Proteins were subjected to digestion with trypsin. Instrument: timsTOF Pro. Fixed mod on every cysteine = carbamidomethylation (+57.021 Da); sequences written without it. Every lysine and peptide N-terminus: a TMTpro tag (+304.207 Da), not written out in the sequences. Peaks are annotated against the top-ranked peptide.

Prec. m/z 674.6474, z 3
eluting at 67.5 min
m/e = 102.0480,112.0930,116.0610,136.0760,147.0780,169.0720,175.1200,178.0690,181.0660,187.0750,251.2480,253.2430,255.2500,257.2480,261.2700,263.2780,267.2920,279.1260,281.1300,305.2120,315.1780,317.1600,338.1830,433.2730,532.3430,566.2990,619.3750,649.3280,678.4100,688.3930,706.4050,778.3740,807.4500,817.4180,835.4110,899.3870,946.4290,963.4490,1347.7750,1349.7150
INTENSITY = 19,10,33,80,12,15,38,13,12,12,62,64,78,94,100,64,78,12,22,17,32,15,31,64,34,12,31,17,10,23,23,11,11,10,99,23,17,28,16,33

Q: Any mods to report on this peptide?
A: Yes. The peptide carries the following: oxidation on M10.

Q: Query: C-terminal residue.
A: Arginine, symbol R.

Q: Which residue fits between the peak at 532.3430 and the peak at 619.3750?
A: The gap equals 87.0320 and corresponds to serine (S), which has a residue mass of 87.0320.

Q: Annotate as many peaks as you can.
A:
y1: 175.1200
y2: 338.1830
y4: 566.2990
y7: 899.3870
b1: 433.2730
b2: 532.3430
b3: 619.3750
b4: 706.4050
y5-CH4SO: 649.3280
y6-CH4SO: 778.3740
y8-CH4SO: 963.4490
b4-H2O: 688.3930
a4: 678.4100
imm Y: 136.0760

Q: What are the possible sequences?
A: QVSSECQGEM[Oxidation]LDYR, probability 99%

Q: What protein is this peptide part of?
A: Golgi apparatus protein 1 (GLG1, Q9Z1E9), residues 395 to 408 (not unique: other genes encoding it, 1).